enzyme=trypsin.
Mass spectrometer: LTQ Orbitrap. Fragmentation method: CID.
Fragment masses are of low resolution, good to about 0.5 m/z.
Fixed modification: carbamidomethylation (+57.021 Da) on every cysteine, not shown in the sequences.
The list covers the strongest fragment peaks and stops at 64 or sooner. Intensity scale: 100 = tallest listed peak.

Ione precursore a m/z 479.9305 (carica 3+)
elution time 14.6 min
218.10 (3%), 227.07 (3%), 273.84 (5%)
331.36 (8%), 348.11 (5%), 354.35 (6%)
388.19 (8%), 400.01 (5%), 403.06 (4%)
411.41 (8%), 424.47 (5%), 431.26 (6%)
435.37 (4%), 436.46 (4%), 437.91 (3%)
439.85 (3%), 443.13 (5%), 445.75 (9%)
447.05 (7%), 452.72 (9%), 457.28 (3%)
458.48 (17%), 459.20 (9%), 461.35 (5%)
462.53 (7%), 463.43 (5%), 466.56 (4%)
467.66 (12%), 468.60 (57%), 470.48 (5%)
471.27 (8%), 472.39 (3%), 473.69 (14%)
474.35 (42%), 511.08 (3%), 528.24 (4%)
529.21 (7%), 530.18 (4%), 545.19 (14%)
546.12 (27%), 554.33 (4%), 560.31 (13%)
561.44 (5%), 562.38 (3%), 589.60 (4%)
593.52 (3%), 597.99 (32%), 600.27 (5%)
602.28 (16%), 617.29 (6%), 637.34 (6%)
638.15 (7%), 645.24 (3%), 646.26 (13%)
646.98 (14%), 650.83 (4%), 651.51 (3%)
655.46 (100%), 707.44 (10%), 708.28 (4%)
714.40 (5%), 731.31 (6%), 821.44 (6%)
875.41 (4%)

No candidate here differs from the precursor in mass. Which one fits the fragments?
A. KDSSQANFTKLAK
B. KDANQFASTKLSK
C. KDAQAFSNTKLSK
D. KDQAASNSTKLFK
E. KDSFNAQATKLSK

A - KDSSQANFTKLAK. Matched ions (b and y): 19 for A, 7 for B, 9 for C, 5 for D and 9 for E.

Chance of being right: 0.99
Peaks accounted for: 218.10 (y2); 459.20 (y4); 560.31 (y5); 707.44 (y6); 354.35 (y6²⁺); 821.44 (y7); 411.41 (y7²⁺); 597.99 (y11²⁺); 655.46 (y12²⁺); 546.12 (b5); 617.29 (b6); 731.31 (b7); 528.24 (b5-H2O); 545.19 (b10-H2O²⁺ or y10-H2O²⁺); 602.28 (b11-NH3²⁺ or b11-H2O²⁺); 646.26 (b12²⁺ or y12-H2O²⁺); 561.44 (y5 isotope); 708.28 (y6 isotope)